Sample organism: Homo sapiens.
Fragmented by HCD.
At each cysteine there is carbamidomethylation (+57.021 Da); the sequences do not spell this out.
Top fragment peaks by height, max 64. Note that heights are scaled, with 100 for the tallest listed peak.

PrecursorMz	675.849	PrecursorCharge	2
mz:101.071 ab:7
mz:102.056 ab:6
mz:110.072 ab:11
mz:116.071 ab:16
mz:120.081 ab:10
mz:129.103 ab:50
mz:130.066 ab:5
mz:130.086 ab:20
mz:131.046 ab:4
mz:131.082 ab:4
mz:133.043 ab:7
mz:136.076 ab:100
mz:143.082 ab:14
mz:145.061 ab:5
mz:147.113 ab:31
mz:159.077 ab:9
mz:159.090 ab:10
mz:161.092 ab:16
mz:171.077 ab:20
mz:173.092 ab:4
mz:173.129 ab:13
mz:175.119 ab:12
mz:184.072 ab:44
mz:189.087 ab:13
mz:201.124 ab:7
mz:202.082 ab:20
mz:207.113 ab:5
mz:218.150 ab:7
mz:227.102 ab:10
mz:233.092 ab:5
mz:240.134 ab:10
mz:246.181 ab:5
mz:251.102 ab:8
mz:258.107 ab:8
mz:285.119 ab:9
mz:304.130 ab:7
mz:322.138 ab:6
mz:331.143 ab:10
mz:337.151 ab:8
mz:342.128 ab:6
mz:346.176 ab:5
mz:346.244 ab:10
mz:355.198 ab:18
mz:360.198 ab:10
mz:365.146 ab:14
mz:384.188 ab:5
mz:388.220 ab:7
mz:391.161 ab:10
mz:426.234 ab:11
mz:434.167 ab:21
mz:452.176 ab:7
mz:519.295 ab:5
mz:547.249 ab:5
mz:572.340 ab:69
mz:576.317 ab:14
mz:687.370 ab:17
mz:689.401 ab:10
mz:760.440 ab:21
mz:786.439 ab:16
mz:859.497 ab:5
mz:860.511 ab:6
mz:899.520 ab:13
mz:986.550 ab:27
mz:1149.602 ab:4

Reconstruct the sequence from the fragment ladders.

Neutral precursor mass: 1349.683 Da, from m/z 675.849 at charge 2+.

y ladder, starting at 19.018 for water plus a proton, read from the C-terminus:
y1 147.113: +128.095 = K
y2 218.150: +71.037 = A
y3 346.244: +128.094 = K
y5 572.340: +226.096 = a mass that would fit E + P
y6 687.370: +115.030 = D
y7 786.439: +99.069 = V
y8 899.520: +113.081 = L/I
y9 986.550: +87.030 = S
y10 1149.602: +163.052 = Y
MH+ exceeds the last y ion by 201.09, corresponding to a mass that would fit N + S

b ladder (N-terminus first), start = proton (1.007):
b1 131.046: +130.039 = S with the terminal +43.01
b2 202.082: +71.036 = A
b3 365.146: +163.064 = Y
b4 452.176: +87.030 = S

These steps get as far as [Carbamyl]-SAYSLVD[226.096]KAK, leaving the gaps open. Leu and Ile weigh the same, so both are written L.

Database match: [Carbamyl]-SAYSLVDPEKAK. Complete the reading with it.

The gap of 226.096 is PE, calculated 226.095.
Total: 1349.683 Da calculated, 1349.683 Da from the precursor.

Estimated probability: 0.99
Fragment matches: 136.076 immonium Y; 572.340 y5; 129.103 y1-H2O; 184.072 b2-H2O; 147.113 y1; 986.550 y9; 434.167 b4-H2O; 202.082 b2; 130.086 y1-NH3; 355.198 internal PEK; 687.370 y6; 786.439 y7; 365.146 b3; 899.520 y8; 426.234 internal PEKA; 346.244 y3; 227.102 internal PE; 337.151 a3; 251.102 internal YS; 201.124 y2-NH3; 218.150 y2; 304.130 internal AYS-H2O; 452.176 b4; 322.138 internal AYS; 342.128 internal DPE; 102.056 immonium E; 233.092 internal YS-H2O; 547.249 b5-H2O; 1149.602 y10; 131.046 b1